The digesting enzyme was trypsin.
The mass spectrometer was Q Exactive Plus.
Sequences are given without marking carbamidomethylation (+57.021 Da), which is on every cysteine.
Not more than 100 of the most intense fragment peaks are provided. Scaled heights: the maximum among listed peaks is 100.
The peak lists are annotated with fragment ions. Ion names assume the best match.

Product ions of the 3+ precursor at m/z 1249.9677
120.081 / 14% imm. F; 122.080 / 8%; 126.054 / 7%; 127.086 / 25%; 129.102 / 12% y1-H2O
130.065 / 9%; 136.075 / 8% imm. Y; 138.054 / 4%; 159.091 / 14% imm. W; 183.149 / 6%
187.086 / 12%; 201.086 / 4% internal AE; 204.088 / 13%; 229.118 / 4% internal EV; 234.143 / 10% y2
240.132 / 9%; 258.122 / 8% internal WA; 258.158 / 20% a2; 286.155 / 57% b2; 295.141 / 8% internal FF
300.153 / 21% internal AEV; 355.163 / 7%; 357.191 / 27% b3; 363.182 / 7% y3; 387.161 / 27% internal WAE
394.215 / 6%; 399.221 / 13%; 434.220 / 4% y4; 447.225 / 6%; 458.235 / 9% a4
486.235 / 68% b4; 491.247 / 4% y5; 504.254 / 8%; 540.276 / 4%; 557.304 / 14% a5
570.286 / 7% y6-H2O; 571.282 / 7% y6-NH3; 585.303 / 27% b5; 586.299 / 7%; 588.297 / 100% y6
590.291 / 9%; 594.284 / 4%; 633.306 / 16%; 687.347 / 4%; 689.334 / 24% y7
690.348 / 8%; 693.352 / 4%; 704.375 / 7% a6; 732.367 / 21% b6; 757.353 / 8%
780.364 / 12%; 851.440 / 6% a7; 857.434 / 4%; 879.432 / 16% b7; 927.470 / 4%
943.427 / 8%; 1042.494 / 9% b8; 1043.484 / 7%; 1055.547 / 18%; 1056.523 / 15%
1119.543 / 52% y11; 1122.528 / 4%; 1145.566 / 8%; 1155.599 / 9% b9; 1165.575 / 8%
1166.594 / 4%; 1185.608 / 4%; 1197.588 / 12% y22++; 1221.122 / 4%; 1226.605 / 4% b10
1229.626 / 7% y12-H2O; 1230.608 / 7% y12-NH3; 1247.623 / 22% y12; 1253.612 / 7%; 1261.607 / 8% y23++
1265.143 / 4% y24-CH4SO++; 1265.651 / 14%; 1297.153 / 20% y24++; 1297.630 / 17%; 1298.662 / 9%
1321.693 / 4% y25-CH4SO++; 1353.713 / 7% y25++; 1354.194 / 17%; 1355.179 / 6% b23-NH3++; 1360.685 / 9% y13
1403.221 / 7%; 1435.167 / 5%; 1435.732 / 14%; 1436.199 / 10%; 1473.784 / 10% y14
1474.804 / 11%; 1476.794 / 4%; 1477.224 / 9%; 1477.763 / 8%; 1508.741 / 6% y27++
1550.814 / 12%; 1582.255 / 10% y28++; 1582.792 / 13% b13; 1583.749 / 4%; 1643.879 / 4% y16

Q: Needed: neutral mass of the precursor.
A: 3746.881 Da [(m/z − 1.00728) × 3].

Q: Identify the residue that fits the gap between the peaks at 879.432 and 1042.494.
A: Peak-to-peak difference 163.062; matches tyrosine (Y), residue mass 163.063.

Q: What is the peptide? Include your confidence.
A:
  VWAEVFFYLAQNNVM[+15.9949]FEGILLKPSM[+15.9949]VTPGAESK (secure)

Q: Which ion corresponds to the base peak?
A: The identity of the m/z 588.297 peak is y6: the last 6 residues (PGAESK), charge 1+.

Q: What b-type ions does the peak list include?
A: b2, b3, b4, b5, b6, b7, b8, b9, b10 and b13.

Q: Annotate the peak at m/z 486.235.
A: At m/z 486.235: b4, corresponding to the first 4 residues (VWAE), charge 1+.

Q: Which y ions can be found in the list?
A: y2, y3, y4, y5, y6, y7, y11, y12, y13, y14, y16, y22, y23, y24, y25, y27 and y28.